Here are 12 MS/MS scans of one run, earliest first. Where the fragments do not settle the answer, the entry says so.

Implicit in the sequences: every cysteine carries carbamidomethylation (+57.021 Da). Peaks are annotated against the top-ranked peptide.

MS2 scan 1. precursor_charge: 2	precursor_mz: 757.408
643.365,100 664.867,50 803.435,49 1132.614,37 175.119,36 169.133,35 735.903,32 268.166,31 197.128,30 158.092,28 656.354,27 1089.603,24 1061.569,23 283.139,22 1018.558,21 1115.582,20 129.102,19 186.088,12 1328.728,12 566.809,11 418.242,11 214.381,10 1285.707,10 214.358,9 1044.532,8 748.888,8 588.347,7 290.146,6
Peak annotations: {"y1+": 175.119, "y2+": 290.146, "y3+": 418.242, "y5+": 588.347, "y7+": 803.435, "y9+": 1061.569, "y10+": 1132.614, "y10++": 566.809, "y12+": 1328.728, "y12++": 664.867, "b2+": 186.088, "b3+": 283.139, "y9-NH3+": 1044.532, "y10-NH3+": 1115.582, "y12-NH3++": 656.354, "a2+": 158.092, "precursor-NH3++": 748.888, "int. PV-CO": 169.133, "int. PV": 197.128, "int. APV": 268.166}
Peptide call: NAPVASK[+43.0058]SQAVKDR, 90%

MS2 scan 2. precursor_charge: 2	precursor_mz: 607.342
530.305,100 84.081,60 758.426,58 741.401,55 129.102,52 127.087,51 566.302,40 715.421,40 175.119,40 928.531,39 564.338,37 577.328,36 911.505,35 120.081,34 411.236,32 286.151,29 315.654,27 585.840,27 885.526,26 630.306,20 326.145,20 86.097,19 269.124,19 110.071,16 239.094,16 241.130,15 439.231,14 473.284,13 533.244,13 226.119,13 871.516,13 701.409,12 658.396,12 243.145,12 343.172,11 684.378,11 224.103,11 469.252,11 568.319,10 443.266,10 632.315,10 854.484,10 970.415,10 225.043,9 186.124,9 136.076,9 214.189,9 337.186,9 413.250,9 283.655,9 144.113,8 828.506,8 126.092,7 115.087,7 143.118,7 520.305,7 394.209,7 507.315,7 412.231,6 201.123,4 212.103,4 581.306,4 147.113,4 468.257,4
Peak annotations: none made
Peptide call: unidentified

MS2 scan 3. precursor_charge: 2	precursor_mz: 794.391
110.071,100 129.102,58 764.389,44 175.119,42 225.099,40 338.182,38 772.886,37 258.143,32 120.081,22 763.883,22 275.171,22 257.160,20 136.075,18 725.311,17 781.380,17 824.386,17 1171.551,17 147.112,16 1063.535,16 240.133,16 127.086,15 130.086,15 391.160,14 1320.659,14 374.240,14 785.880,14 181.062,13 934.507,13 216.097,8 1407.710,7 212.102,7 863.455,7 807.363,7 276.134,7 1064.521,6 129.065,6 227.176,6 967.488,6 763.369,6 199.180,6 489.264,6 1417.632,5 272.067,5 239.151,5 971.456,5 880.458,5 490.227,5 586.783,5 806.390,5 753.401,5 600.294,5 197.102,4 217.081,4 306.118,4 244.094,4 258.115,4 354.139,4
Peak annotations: {"y1+": 147.112, "y2+": 275.171, "y3+": 374.240, "y4+": 489.264, "y6+": 764.389, "y7+": 863.455, "y8+": 934.507, "y9+": 1063.535, "b2+": 225.099, "b3+": 354.139, "b6+": 725.311, "b7+": 824.386, "b8+": 971.456, "y1-H2O+": 129.102, "y1-NH3+": 130.086, "y2-H2O+": 257.160, "y2-NH3+": 258.143, "y5-NH3+": 600.294, "b7-NH3+": 807.363, "a2+": 197.102, "precursor-NH3++": 785.880, "int. SE": 217.081, "int. FQ": 276.134, "int. FQD": 391.160, "int. VFQD": 490.227, "immonium H": 110.071, "immonium F": 120.081}
Peptide call: HSEK[+43.0058]EAVFQDVQK, 90%

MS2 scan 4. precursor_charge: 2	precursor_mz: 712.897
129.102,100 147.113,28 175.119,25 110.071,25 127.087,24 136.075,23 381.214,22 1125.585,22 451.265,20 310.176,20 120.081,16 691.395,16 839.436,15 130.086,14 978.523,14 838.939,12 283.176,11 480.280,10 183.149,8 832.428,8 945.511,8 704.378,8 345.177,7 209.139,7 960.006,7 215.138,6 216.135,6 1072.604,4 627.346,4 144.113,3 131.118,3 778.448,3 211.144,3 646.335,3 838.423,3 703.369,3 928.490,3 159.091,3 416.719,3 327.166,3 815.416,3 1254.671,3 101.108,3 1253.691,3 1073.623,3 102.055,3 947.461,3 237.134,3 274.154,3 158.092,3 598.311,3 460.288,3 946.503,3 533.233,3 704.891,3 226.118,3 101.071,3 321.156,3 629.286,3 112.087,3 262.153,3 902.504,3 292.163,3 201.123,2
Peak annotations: none made
Peptide call: unknown

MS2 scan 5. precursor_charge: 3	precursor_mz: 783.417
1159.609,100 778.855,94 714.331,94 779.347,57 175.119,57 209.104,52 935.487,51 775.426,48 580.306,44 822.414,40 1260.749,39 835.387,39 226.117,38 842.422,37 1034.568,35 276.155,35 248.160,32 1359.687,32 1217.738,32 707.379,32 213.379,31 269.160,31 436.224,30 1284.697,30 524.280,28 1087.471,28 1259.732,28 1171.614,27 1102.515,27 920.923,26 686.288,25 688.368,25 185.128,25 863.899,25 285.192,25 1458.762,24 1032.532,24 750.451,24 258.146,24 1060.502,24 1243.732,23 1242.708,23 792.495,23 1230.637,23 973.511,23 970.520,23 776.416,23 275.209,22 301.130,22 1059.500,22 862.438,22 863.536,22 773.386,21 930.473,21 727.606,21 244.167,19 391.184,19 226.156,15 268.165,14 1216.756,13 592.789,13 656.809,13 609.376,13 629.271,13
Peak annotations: {"y2+": 248.160, "y4+": 436.224, "y7+": 707.379, "y9+": 935.487, "y11+": 1171.614, "y12+": 1284.697, "y19++": 1032.532, "b2+": 285.192, "b2-NH3+": 268.165}
Peptide call: IK[+43.0058]ADKDNHVLHVIDTGIGMTK, 35%

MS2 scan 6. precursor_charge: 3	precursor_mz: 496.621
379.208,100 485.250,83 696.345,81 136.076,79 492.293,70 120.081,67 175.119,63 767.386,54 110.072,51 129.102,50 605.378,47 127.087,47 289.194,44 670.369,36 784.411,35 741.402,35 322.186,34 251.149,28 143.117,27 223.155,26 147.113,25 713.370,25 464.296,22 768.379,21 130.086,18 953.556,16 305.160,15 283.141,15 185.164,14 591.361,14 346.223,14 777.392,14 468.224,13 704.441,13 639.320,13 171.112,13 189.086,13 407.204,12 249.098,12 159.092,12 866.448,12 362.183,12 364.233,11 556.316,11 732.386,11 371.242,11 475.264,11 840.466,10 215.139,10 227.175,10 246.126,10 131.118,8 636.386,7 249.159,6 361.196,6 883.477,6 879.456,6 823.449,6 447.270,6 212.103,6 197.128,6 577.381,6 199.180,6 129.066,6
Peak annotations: {"y1+": 175.119, "y2+": 322.186, "y3+": 485.250, "y5+": 713.370, "y6+": 784.411, "y7+": 883.477, "b3+": 379.208, "b4+": 492.293, "b5+": 605.378, "b6+": 704.441, "y2-NH3+": 305.160, "y3-NH3+": 468.224, "y4-NH3+": 639.320, "y5-NH3+": 696.345, "y6-NH3+": 767.386, "y7-NH3+": 866.448, "b3-H2O+": 361.196, "b3-NH3+": 362.183, "b4-NH3+": 475.264, "a4+": 464.296, "a5+": 577.381, "int. AG": 129.066, "int. VA-CO": 143.117, "int. VA": 171.112, "int. II-CO": 199.180, "int. HI-CO": 223.155, "int. II": 227.175, "int. HI": 251.149, "int. HII": 364.233, "immonium H": 110.072, "immonium F": 120.081, "immonium Y": 136.076}
Peptide call: LQHIIVAGK[+43.0058]YFR, 90%

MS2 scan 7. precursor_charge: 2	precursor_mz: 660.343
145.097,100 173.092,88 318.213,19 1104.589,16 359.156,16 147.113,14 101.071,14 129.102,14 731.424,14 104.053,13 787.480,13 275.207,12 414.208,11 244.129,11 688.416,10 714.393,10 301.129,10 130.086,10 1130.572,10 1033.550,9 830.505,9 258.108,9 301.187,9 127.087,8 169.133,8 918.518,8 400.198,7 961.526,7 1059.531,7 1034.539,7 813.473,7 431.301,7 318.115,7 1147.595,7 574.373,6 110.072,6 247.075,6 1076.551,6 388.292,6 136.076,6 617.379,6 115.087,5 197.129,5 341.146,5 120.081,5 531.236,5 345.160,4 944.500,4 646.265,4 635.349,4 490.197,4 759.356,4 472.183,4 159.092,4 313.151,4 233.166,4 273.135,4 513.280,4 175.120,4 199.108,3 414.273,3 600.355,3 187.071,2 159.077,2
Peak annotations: {"y1+": 147.113, "y2+": 318.213, "y3+": 431.301, "y4+": 617.379, "y5+": 731.424, "y7+": 961.526, "y8+": 1076.551, "y9+": 1147.595, "b2+": 173.092, "b3+": 244.129, "b4+": 359.156, "b5+": 490.197, "y1-H2O+": 129.102, "y1-NH3+": 130.086, "y2-NH3+": 301.187, "y3-NH3+": 414.273, "y4-NH3+": 600.355, "y5-NH3+": 714.393, "y6-NH3+": 813.473, "y7-NH3+": 944.500, "y8-NH3+": 1059.531, "y9-NH3+": 1130.572, "b4-H2O+": 341.146, "b5-H2O+": 472.183, "a2+": 145.097, "int. AD-CO": 159.077, "int. AD": 187.071, "int. DM": 247.075, "int. AAD": 258.108, "int. NW-CO": 273.135, "int. NW": 301.129, "int. ADM": 318.115, "int. MVN": 345.160, "int. VNW": 400.198, "int. VNWL": 513.280, "int. MVNW": 531.236, "immonium M": 104.053, "immonium W": 159.092}
Peptide call: TAADMVNWLK[+43.0058]K, 90%

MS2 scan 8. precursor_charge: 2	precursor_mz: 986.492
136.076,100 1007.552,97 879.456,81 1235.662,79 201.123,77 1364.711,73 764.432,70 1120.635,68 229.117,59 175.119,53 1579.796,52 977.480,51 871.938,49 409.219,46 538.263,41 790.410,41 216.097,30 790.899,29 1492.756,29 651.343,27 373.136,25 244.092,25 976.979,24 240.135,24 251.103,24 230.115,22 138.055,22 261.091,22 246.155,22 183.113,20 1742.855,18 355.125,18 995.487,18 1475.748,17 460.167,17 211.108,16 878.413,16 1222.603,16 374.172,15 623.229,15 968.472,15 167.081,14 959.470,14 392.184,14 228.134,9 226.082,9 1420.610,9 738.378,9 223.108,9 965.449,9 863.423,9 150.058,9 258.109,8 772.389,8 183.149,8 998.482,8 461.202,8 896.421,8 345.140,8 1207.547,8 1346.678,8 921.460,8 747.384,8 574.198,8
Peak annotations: {"y1+": 175.119, "y2+": 246.155, "y3+": 409.219, "y4+": 538.263, "y5+": 651.343, "y6+": 764.432, "y7+": 879.456, "y8+": 1007.552, "y9+": 1120.635, "y10+": 1235.662, "y11+": 1364.711, "y12+": 1492.756, "y13+": 1579.796, "y13++": 790.410, "y14+": 1742.855, "y14++": 871.938, "y15++": 921.460, "b2+": 229.117, "b3+": 392.184, "b10+": 1207.547, "b14++": 863.423, "y11-H2O+": 1346.678, "y12-NH3+": 1475.748, "y12-NH3++": 738.378, "b2-H2O+": 211.108, "b3-H2O+": 374.172, "b4-H2O+": 461.202, "a2+": 201.123, "precursor-H2O++": 976.979, "precursor-NH3++": 977.480, "int. SQ": 216.097, "int. YS-CO": 223.108, "int. QE-CO": 230.115, "int. YS": 251.103, "int. QE": 258.109, "int. SQE": 345.140, "int. QED-H2O": 355.125, "int. QED": 373.136, "int. SQED": 460.167, "immonium Y": 136.076}
Peptide call: EVYSQEDIKDLIEYAR isolated at M+1, 99%

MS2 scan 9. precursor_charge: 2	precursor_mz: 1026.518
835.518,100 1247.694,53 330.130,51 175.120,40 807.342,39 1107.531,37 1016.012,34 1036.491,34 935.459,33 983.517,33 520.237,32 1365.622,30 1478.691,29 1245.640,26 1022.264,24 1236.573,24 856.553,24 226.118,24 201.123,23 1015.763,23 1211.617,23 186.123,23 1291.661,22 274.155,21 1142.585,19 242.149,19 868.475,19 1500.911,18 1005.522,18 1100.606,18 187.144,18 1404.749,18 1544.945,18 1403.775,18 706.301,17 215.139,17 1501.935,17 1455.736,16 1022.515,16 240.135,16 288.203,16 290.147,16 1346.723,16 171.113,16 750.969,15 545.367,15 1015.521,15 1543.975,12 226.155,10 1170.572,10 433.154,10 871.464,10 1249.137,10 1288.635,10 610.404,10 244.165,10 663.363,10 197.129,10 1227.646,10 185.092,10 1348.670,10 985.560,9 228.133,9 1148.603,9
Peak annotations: {"y5+": 545.367, "y8+": 856.553, "y10+": 1100.606, "y11+": 1247.694, "y13+": 1403.775, "b4+": 433.154}
Peptide call: TGNCTNGVFDEPTIATILK isolated at M+1, 70%; alternatively TGNCTN[+0.9840]GVFDEPTIATILK, 10%

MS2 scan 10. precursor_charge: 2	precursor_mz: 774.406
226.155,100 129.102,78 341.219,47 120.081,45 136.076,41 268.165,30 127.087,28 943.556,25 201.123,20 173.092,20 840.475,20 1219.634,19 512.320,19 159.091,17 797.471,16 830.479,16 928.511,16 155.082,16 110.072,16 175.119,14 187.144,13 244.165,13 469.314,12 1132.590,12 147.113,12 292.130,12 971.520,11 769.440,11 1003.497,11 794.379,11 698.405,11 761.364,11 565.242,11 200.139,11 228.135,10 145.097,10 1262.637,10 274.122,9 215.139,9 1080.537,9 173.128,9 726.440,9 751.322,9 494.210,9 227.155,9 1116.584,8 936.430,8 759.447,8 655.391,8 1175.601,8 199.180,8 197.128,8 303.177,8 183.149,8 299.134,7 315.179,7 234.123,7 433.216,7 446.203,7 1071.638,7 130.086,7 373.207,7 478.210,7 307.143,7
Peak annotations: {"y2+": 244.165, "y3+": 341.219, "y4+": 512.320, "y5+": 698.405, "y6+": 769.440, "y7+": 840.475, "y8+": 971.520, "y10+": 1175.601, "y11+": 1262.637, "b2+": 173.092, "b4+": 373.207, "y2-H2O+": 226.155, "b2-H2O+": 155.082, "b3-H2O+": 268.165, "b8-H2O+": 761.364, "a2+": 145.097, "int. MAA": 274.122, "int. SGF": 292.130, "immonium F": 120.081, "immonium W": 159.091}
Peptide call: ATISGFMAAWK[+43.0058]PKP, 90%

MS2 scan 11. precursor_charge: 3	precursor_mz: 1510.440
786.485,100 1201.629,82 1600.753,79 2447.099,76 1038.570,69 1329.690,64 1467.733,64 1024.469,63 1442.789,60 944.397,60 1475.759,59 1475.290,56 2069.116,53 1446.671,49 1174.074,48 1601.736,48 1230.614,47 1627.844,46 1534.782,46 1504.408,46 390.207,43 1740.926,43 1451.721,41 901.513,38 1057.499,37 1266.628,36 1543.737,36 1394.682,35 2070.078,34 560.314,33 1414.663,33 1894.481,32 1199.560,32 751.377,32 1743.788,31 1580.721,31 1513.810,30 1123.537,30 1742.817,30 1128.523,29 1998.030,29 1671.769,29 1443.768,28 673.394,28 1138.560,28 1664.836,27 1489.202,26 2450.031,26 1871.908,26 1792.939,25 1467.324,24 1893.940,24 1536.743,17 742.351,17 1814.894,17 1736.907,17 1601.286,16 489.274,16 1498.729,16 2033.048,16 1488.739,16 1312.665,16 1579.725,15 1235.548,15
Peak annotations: {"y3+": 390.207, "y4+": 489.274, "y5+": 560.314, "y6+": 673.394, "y7+": 786.485, "y8+": 901.513, "y9+": 1038.570, "y10+": 1201.629, "y11+": 1329.690, "y12+": 1442.789, "y13+": 1513.810, "y14+": 1627.844, "y15+": 1740.926, "y17+": 1998.030, "y18+": 2069.116, "y26++": 1475.290, "y32++": 1792.939, "b6+": 742.351, "b8+": 944.397, "b9+": 1057.499, "b10+": 1128.523, "b11+": 1199.560, "b14+": 1579.725, "b20++": 1138.560, "b21++": 1174.074, "b22++": 1230.614, "b25++": 1394.682, "b28++": 1543.737, "b33++": 1871.908, "b37++": 2070.078, "y11-NH3+": 1312.665, "b13-H2O+": 1446.671, "b28-H2O++": 1534.782, "precursor-NH3+++": 1504.408, "b14+ 13C": 1580.721}
Peptide call: KHEAFESDLAAHQDRVEQIAAIAQELNALQYHDILAVNTR isolated at M+1, 98%

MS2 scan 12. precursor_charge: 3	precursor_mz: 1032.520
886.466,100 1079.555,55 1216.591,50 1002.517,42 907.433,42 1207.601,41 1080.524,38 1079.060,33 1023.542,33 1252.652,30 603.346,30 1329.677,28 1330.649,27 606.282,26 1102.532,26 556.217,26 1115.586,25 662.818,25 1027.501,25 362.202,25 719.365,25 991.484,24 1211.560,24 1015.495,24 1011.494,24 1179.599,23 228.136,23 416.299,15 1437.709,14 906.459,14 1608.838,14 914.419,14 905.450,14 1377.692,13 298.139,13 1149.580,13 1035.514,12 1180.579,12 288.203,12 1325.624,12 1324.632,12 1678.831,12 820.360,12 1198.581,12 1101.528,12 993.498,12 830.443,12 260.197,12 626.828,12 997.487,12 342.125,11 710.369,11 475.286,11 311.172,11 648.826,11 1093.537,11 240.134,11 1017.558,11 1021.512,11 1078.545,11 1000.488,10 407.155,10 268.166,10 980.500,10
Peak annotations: {"y4+": 362.202, "y5+": 475.286, "y7+": 603.346, "y10+": 886.466, "y11+": 1015.495, "y12+": 1102.532, "y13+": 1216.591, "y14+": 1329.677, "b7+": 914.419, "b10+": 1211.560, "b10++": 606.282, "b11+": 1324.632, "b11++": 662.818, "b12+": 1437.709, "b12++": 719.365, "y11-H2O+": 997.487, "y13-H2O+": 1198.581, "b12-H2O++": 710.369, "b21-NH3++": 1180.579, "int. PEA": 298.139, "b11+ 13C": 1325.624}
Peptide call: FWEAHKDPEAIIQSLLNSEPADGAIGTGK isolated at M+1, 85%

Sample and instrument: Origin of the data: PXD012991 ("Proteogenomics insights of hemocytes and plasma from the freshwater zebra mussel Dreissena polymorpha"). Organism(s): Dreissena polymorpha. The enzyme used for digestion was trypsin. Acquired on Q Exactive.